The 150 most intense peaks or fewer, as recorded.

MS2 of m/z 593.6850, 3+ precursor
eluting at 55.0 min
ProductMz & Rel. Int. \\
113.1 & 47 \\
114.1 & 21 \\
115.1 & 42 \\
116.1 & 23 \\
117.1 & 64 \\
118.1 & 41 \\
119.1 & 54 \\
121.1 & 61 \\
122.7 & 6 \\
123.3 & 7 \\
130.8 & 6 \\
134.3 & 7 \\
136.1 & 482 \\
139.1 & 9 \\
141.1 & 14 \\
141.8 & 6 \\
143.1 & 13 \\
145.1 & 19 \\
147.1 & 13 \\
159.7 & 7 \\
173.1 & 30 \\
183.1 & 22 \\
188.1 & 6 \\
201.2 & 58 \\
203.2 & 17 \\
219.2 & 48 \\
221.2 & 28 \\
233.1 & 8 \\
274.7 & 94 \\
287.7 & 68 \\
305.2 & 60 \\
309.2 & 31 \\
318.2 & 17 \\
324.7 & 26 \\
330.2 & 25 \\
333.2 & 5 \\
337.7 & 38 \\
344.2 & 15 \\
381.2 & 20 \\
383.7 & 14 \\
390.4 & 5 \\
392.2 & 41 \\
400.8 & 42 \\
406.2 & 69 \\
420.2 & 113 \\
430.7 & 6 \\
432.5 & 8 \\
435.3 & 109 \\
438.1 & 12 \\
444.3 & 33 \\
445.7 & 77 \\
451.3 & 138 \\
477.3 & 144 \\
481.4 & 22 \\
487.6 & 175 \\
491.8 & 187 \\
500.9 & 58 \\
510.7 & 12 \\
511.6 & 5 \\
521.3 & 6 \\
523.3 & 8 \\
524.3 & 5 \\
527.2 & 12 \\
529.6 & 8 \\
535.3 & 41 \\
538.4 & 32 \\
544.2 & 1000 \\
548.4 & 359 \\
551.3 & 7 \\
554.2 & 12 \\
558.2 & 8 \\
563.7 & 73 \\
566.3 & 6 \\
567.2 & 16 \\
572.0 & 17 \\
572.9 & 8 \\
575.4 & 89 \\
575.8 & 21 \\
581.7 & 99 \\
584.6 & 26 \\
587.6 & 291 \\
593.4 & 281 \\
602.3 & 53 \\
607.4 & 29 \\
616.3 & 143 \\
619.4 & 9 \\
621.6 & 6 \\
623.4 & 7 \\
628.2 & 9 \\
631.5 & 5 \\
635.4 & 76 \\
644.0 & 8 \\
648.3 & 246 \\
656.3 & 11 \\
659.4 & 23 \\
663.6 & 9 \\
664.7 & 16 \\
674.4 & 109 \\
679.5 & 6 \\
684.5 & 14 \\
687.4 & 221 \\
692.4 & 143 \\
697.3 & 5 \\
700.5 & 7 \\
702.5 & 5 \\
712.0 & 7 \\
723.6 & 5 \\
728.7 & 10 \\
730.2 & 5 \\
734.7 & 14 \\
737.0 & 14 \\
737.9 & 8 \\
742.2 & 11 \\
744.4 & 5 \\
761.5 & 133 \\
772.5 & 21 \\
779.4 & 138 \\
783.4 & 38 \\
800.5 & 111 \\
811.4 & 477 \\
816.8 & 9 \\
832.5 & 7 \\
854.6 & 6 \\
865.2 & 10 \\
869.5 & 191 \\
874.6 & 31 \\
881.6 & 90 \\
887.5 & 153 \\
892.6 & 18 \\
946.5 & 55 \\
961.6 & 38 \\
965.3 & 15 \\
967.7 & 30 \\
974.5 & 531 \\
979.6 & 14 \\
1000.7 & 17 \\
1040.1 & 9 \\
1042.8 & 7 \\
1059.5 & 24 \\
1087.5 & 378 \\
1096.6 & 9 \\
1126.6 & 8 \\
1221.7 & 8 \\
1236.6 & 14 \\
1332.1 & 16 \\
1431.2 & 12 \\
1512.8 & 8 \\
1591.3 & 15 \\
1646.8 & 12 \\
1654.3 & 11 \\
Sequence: (itraq8)-N(deam)GPLLSLSGSPK(itraq8) (prob. 0.99)
Monoisotopic mass: 1778.0399 Da | Mass error: -3.8 ppm | Share of listed intensity explained: 47% | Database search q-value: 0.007 | Observed mass: 1778.033 Da | Order not fixed by the main ion series: P3-L4
Peak identities: b8^2+ 544.2, b8 1087.5, y2 548.4, b4 687.4, b6-H2O 869.5, b7-H2O^2+ 491.8, b6 887.5, b2 477.3, b10^2+ 616.3, y4 692.4, y1 451.3, y5 779.4, y5-H2O 761.5, b1 420.2, b5 800.5, b6-H2O^2+ 435.3, y4-H2O 674.4, y2^2+ 274.7, y3 635.4, b7^2+ 500.9, a1 392.2, b8-H2O^2+ 535.3, b5-NH3 783.4, y7-H2O 961.6, b6^2+ 444.3, y6-H2O 874.6, b10-H2O^2+ 607.4, a4 659.4, y7-H2O^2+ 481.4, a5 772.5

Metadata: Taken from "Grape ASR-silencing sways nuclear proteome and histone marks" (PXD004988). The sample was sourced from Vitis vinifera. Conditions of this sample: strain: 41B embryogenic cell line; material: nuclei of embryogenic suspension cells; medium: half-strength MS medium with glycerol, maltose and naphthoxyacetic acid; extract: NaCl fraction (nucleosolic proteins); itraq mix: wild type (4 channels) and VvMSA-RNAi (4 channels). The protease used was trypsin. Instrument = LTQ Orbitrap Velos. Fragment tolerance: 0.5 m/z.